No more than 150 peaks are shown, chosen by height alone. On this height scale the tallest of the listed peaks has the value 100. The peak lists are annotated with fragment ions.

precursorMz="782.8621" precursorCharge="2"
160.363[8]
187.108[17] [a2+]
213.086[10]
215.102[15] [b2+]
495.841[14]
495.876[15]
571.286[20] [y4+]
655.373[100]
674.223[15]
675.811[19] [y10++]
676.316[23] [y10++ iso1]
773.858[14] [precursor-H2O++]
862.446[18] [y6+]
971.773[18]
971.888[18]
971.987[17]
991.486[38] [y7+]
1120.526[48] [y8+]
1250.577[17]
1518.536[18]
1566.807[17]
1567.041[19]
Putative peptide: DVTEEEYKNFYK
How sure: 90%
Precursor error: +0.2 ppm
Bond coverage: 5 of 11
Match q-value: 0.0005
From protein: Heat shock protein 90 (SS50377_11929, V6LTH4)
Protein positions: 272-283
Organism: Spironucleus salmonicida

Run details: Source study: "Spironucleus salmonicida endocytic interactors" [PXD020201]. The sample was obtained from Spironucleus salmonicida. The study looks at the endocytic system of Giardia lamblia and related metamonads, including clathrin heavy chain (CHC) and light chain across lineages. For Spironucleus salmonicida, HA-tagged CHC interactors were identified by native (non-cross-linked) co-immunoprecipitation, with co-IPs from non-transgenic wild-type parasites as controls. Sample conditions: extract: native anti-HA co-immunoprecipitation eluate. Digested with trypsin. Acquisition was done on Orbitrap Fusion Lumos.